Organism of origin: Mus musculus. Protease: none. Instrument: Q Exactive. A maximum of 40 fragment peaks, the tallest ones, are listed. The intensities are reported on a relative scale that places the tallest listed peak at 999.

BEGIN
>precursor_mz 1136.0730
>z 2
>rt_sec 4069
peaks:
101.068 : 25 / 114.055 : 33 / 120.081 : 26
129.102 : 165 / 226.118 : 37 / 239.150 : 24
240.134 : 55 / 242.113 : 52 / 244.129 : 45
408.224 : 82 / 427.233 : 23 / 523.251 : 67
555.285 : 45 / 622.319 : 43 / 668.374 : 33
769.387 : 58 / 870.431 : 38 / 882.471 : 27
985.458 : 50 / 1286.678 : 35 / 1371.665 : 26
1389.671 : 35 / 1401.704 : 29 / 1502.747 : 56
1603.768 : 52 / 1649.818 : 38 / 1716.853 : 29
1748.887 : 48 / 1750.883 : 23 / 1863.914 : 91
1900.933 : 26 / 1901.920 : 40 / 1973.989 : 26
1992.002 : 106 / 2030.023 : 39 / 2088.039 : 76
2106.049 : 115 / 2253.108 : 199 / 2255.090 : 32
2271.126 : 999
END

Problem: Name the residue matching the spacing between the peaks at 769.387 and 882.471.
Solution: For a gap of 113.084, the match is leucine or isoleucine (L/I), with residue mass 113.084.

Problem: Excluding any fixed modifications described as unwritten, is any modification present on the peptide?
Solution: Yes, it bears acetylation on the N-terminus.

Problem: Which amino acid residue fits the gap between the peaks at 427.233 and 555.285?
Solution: Gap: 128.052 | Match: glutamine (Q) | Residue mass: 128.059

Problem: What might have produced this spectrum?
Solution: (+42.01)-AQKGQLSDDEKFLFVDKNF, probability 99%

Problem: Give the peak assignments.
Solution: y3 +KNF at 408.224; y4 +D at 523.251; y5 +V at 622.319; y6 +F at 769.387; y7 +L at 882.471; y10 +EKF at 1286.678; y11 +D at 1401.704; y13 +SD at 1603.768; y14 +L at 1716.853; y16 +GQ at 1901.920; y17 +K at 2030.023; b1 +(+42.01)-A at 114.055; b2 +Q at 242.113; b4 +KG at 427.233; b5 +Q at 555.285; b6 +L at 668.374; b8 +SD at 870.431; b9 +D at 985.458; b12 +EKF at 1389.671; b13 +L at 1502.747; b14 +F at 1649.818; b15 +V at 1748.887; b16 +D at 1863.914; b17 +K at 1992.002; b18 +N at 2106.049; b12-H2O at 1371.665; b17-H2O at 1973.989; b18-H2O at 2088.039; p at 2271.126; int(DK) at 244.129; imm F at 120.081

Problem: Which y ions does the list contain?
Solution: y3, y4, y5, y6, y7, y10, y11, y13, y14, y16 and y17.

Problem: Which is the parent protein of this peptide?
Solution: Myosin-11 (Myh11, O08638), residues 2 to 20.

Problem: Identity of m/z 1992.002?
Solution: The ion b17 gives the peak at m/z 1992.002; it corresponds to the first 17 residues (AQKGQLSDDEKFLFVDK), charge 1+.